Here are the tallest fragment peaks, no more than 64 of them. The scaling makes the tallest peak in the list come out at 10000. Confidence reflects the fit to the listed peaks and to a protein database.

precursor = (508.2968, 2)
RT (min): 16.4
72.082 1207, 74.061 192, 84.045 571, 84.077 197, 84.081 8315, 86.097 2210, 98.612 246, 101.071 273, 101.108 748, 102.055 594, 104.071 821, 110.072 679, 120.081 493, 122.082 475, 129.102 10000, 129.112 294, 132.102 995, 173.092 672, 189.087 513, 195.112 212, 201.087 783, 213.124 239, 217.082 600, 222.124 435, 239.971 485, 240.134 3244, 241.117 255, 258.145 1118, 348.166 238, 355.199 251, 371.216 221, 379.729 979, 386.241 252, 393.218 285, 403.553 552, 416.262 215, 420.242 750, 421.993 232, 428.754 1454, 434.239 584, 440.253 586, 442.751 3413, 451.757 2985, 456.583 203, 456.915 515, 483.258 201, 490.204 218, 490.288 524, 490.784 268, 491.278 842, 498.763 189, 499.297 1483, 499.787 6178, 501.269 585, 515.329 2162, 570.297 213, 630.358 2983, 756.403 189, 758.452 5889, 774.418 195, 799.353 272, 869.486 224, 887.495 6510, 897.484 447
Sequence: KEKDVQRL
Conf.: 0.55
Not ruled out: KEKDRQVL - 0.45
Neutral mass: 1014.579 Da
Assigned peaks under the best match:
132.102 y1
416.262 y3
515.329 y4
630.358 y5
758.452 y6
379.729 y6²⁺
887.495 y7
258.145 b2
386.241 b3
501.269 b4
442.751 b7²⁺
371.216 y6-NH3²⁺
869.486 y7-H2O
240.134 b2-H2O
241.117 b2-NH3
483.258 b4-H2O
434.239 b7-NH3²⁺
101.108 a1
499.297 p-H2O²⁺
499.787 p-NH3²⁺
72.082 V immonium
84.045 E-H2O immonium
84.081 K-NH3 immonium
86.097 L/I immonium
101.071 Q immonium
102.055 E immonium
129.112 R immonium

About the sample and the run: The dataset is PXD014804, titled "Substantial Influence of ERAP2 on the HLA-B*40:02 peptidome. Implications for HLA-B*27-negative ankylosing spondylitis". The specimen is from Homo sapiens. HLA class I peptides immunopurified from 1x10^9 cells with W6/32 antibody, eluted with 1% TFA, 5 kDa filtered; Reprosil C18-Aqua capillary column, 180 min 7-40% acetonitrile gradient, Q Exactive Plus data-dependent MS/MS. Conditions of this sample: strain: HMy2.C1R transfected with HLA-B*40:02; material: B lymphoblastoid cells; extract: HLA class I-bound peptides (W6/32 immunoaffinity, acid elution). The spectra come from peptides that were not subjected to protease digestion. MS2 fragmentation method: HCD.